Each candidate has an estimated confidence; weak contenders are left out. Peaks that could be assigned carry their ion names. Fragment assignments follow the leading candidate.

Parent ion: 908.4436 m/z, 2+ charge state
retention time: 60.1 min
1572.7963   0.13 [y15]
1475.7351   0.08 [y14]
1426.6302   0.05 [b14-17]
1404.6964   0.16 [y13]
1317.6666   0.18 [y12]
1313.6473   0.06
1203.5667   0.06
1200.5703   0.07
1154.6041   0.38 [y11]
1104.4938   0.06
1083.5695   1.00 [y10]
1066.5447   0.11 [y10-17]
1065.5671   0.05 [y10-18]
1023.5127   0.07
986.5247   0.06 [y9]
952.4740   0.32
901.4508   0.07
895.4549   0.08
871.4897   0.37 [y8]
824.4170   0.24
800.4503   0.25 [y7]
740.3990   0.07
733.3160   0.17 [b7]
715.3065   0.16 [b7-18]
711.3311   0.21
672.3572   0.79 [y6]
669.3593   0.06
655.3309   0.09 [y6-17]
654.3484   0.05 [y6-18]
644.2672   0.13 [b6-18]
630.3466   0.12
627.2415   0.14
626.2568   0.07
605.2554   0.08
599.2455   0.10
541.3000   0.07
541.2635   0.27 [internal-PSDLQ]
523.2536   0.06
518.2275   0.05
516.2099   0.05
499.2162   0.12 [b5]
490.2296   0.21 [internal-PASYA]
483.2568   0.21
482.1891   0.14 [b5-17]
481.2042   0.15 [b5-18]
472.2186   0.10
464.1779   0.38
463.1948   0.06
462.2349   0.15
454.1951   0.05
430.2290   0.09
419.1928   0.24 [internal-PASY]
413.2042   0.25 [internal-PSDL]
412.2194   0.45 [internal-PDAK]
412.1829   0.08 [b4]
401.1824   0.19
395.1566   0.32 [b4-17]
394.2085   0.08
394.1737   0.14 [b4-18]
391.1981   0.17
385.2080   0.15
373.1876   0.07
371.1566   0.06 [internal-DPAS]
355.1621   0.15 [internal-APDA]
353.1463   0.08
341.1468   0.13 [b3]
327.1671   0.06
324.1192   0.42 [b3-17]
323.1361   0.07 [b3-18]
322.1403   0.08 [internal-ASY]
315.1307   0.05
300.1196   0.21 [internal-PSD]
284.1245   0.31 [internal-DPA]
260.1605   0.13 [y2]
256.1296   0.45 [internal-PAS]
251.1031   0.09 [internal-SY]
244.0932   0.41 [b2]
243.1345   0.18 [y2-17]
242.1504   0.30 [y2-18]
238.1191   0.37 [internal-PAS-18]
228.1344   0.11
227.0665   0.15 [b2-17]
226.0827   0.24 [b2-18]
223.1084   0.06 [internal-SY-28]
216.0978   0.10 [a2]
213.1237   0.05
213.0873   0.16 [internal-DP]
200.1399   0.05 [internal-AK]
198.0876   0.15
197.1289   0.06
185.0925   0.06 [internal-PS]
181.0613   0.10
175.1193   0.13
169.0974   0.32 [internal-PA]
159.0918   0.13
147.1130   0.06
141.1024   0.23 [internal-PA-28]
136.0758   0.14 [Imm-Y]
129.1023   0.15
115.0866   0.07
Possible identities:
1) QDPASYAPDAKPSDLQL [confident, 99%]
Mods: none | Monoisotopic mass: 1814.8687 Da | Error: +2.2 ppm | Bond coverage: 11 of 16 | From protein: Membrane protein MLC1 (MLC1, Q15049) | Measured neutral mass: 1814.873 Da

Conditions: The sample comes from Homo sapiens. The sample: clinical group: histologically normal; time: adult; material: frontal cortex; extract: basic reversed-phase peptide fractionation; method: basic reversed-phase fractionation, LTQ Orbitrap Elite; fraction: 23. The peptide ions were fragmented by HCD.